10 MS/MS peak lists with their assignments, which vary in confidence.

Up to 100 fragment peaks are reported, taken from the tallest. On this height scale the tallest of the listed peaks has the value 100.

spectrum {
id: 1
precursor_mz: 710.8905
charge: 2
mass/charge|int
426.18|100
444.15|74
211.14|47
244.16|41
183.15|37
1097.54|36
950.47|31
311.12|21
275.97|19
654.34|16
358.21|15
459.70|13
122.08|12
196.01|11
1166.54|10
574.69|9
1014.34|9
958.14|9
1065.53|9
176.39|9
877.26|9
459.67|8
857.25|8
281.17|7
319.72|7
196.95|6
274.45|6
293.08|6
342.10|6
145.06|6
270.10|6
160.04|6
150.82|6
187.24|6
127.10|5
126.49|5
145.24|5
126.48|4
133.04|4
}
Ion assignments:
183.15: a(2)+
211.14: b(2)+
244.16: y(2)+
358.21: internal PLF
654.34: y(11)++
950.47: y(8)+
1097.54: y(9)+
Peptide call: IPLFFDTTELPK, probability 0.90
Formula: C69H105N13O19; Mass error: +1.0 ppm; Explained intensity: 35%; Bonds covered: 5 of 11; Neutral mass: 1419.766 Da; Stretches of unproven order: F5-L10, P11-K12

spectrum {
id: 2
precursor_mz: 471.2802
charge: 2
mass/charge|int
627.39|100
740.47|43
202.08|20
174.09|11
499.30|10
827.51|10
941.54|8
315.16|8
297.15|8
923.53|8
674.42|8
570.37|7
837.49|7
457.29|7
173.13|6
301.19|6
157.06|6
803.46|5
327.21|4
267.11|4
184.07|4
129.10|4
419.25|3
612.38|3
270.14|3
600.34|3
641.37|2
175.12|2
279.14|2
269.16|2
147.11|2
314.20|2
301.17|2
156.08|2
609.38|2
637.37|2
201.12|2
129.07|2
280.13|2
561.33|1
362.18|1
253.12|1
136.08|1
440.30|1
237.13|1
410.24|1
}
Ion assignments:
129.10: y(1)-H2O+
147.11: y(1)+
173.13: internal SI-CO
174.09: a(2)+
184.07: b(2)-H2O+
201.12: internal SI
202.08: b(2)+
297.15: b(3)-H2O+
301.19: y(3)+
314.20: y(6)++
315.16: b(3)+
327.21: internal GIR
440.30: internal IGIR
457.29: y(4)+
570.37: y(5)+
627.39: y(6)+
641.37: b(6)+
740.47: y(7)+
827.51: y(8)+
941.54: precursor+
Peptide call: NSIGIRPGK, probability 0.99
Formula: C40H72N14O12; Mass error: +0.5 ppm; Explained intensity: 75%; Bonds covered: 7 of 8; Neutral mass: 940.546 Da; Stretches of unproven order: P7-G8

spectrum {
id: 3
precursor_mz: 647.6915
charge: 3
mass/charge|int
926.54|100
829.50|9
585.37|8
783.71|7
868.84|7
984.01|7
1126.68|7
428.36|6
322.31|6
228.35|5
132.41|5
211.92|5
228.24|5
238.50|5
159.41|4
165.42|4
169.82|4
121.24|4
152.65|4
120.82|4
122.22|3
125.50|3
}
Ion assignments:
585.37: y(5)+
829.50: y(7)+
926.54: y(8)+
Peptide call: LASFQNAPSVPPFLSLPR, probability 0.60
Neutral mass: 1940.053 Da

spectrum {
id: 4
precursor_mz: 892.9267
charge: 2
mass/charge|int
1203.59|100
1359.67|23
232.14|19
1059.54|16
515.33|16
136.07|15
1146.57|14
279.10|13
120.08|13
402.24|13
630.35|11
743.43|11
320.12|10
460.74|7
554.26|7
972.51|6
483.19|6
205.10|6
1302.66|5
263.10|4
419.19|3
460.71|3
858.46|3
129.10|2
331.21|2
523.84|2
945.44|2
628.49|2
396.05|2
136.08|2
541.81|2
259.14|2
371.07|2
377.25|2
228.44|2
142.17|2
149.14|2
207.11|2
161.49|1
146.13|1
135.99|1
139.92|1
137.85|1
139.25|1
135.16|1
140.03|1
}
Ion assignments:
120.08: immonium F
136.07: immonium Y
205.10: internal FG
232.14: y(2)+
263.10: internal DF
279.10: b(2)+
320.12: internal DFG
331.21: y(3)+
402.24: y(4)+
419.19: internal DFGV
483.19: b(4)+
515.33: y(5)+
630.35: y(6)+
743.43: y(7)+
858.46: y(8)+
972.51: y(9)+
1059.54: y(10)+
1146.57: y(11)+
1203.59: y(12)+
1302.66: y(13)+
1359.67: y(14)+
Peptide call: YDFGVGSSNDIDLAVGR, probability 0.99
Formula: C77H117N21O28; Mass error: +0.6 ppm; Explained intensity: 85%; Bonds covered: 14 of 16; Neutral mass: 1783.839 Da; Stretches of unproven order: Y1-D2, G16-R17

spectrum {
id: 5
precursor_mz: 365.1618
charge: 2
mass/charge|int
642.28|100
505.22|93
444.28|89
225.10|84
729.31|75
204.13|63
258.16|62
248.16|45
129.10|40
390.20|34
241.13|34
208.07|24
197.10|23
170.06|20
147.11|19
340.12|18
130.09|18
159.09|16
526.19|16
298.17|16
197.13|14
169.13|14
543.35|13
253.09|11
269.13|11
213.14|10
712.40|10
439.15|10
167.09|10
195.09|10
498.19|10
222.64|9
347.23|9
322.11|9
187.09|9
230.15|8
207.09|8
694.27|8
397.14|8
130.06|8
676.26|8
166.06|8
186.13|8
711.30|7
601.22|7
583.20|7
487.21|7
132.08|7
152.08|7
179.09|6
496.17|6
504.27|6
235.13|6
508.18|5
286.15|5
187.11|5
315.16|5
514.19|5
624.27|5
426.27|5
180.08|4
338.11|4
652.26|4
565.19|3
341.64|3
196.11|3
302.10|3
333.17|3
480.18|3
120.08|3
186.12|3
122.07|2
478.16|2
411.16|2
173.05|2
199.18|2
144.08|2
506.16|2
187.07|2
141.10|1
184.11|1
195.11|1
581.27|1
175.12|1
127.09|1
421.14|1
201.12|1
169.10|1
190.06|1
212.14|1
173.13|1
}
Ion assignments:
129.10: y(1)-H2O+
130.09: y(1)-NH3+
147.11: y(1)+
173.05: internal DG
186.12: y(2)-H2O+
187.07: internal GE
187.09: y(4)-NH3++
187.11: y(2)-NH3+
197.10: a(2)+
204.13: y(2)+
207.09: b(2)-H2O+
225.10: b(2)+
253.09: internal HD
302.10: internal DGE
315.16: y(3)-H2O+
322.11: b(3)-H2O+
333.17: y(3)+
340.12: b(3)+
390.20: y(4)+
397.14: b(4)+
439.15: internal HDGE
487.21: y(5)-H2O+
498.19: a(5)+
505.22: y(5)+
508.18: b(5)-H2O+
526.19: b(5)+
565.19: b(6)-H2O+
583.20: b(6)+
624.27: y(6)-H2O+
642.28: y(6)+
729.31: precursor+
Peptide call: SHDGEGK, probability 0.99
Formula: C28H44N10O13; Mass error: +0.2 ppm; Explained intensity: 55%; Bonds covered: 6 of 6; Species: Arabidopsis thaliana; Neutral mass: 728.309 Da; Stretches of unproven order: none

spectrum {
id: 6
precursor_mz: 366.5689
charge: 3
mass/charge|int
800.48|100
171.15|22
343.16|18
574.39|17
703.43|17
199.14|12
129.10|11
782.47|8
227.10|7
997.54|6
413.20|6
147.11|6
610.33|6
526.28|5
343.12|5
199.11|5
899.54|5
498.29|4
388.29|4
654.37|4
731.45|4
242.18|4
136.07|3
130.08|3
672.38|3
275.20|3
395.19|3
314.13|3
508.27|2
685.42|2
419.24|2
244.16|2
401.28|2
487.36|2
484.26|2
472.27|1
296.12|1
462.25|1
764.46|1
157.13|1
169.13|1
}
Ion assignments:
129.10: y(1)-H2O+
130.08: y(1)-NH3+
147.11: y(1)+
171.15: a(2)+
199.11: internal PE-CO
199.14: b(2)+
227.10: internal PE
242.18: internal LK
275.20: y(2)+
296.12: internal PES-H2O
314.13: internal PES
388.29: y(3)+
413.20: internal VPES
487.36: y(4)+
526.28: internal PESVL
574.39: y(5)+
654.37: internal PESVLK
685.42: y(6)-H2O+
703.43: y(6)+
782.47: y(7)-H2O+
800.48: y(7)+
899.54: y(8)+
Peptide call: VVVPESVLKK, probability 0.99
Formula: C51H92N12O14; Mass error: -0.7 ppm; Explained intensity: 78%; Bonds covered: 8 of 9; Neutral mass: 1096.685 Da; Stretches of unproven order: none

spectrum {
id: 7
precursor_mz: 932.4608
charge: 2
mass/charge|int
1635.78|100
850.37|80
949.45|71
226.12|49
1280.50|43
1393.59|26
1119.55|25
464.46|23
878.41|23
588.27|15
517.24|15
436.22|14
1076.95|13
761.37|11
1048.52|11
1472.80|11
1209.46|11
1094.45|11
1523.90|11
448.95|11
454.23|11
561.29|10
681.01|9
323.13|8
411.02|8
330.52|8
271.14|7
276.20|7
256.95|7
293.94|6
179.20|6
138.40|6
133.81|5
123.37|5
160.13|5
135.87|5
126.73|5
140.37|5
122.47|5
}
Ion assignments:
436.22: b(4)-H2O+
454.23: b(4)+
517.24: internal PQYQ
588.27: internal PQYQA
878.41: y(9)+
949.45: y(10)+
1048.52: y(11)+
1119.55: y(12)+
1635.78: y(16)+
Peptide call: DLPQYQAVASNTSGSTPK, probability 0.90
Formula: C79H126N22O30; Mass error: +3.2 ppm; Explained intensity: 41%; Bonds covered: 6 of 17; Neutral mass: 1862.907 Da; Stretches of unproven order: D1-L2, P3-Q4, Y5-Q6, S10-K18

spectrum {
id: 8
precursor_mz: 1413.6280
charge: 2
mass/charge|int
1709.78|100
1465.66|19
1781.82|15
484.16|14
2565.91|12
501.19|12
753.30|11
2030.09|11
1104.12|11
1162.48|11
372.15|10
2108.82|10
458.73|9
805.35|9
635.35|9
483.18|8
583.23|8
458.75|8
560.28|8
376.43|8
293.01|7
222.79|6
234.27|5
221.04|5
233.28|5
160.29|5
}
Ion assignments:
372.15: b(3)+
483.18: b(4)-H2O+
484.16: b(4)-NH3+
501.19: b(4)+
583.23: b(5)-NH3+
805.35: y(7)+
1465.66: y(13)+
1709.78: y(15)+
Peptide call: QDQEVSTEEAPFPSLFSEEGEDLDK, probability 0.60
Neutral mass: 2825.241 Da

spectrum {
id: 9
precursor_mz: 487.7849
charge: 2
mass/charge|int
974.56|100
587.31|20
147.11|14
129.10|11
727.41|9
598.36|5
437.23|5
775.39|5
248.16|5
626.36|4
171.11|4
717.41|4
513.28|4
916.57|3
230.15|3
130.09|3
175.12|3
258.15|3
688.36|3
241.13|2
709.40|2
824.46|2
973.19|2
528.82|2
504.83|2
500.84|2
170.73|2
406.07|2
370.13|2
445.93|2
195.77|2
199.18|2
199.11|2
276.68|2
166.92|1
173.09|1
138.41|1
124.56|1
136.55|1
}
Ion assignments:
129.10: y(1)-H2O+
130.09: y(1)-NH3+
147.11: y(1)+
230.15: y(2)-H2O+
241.13: b(2)-NH3+
248.16: y(2)+
258.15: b(2)+
513.28: b(5)+
598.36: a(6)+
626.36: b(6)+
709.40: b(7)-H2O+
717.41: y(7)+
727.41: b(7)+
974.56: precursor+
Peptide call: TRPGTITTK, probability 0.99
Formula: C41H75N13O14; Mass error: -0.4 ppm; Explained intensity: 70%; Bonds covered: 5 of 8; Neutral mass: 973.555 Da; Stretches of unproven order: T1-R2, P3-T5

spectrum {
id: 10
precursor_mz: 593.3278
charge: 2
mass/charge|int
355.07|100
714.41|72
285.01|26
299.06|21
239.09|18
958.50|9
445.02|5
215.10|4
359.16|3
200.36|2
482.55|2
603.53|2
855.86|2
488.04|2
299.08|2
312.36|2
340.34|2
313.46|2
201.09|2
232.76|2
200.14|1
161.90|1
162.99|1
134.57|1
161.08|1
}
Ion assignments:
200.14: y(2)-H2O+
215.10: b(2)+
359.16: b(4)+
714.41: y(7)+
Peptide call: VDSGIPLQSAAK, probability 0.90
Formula: C51H88N14O18; Mass error: +0.8 ppm; Explained intensity: 28%; Bonds covered: 3 of 11; Neutral mass: 1184.641 Da; Stretches of unproven order: V1-D2, S3-G4, P6-K12

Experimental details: Origin (species): Arabidopsis thaliana. The digestion used trypsin. The mass spectrometer was Q Exactive. Multiply charged fragments may be listed at their singly charged m/z, since the data were charge-deconvoluted.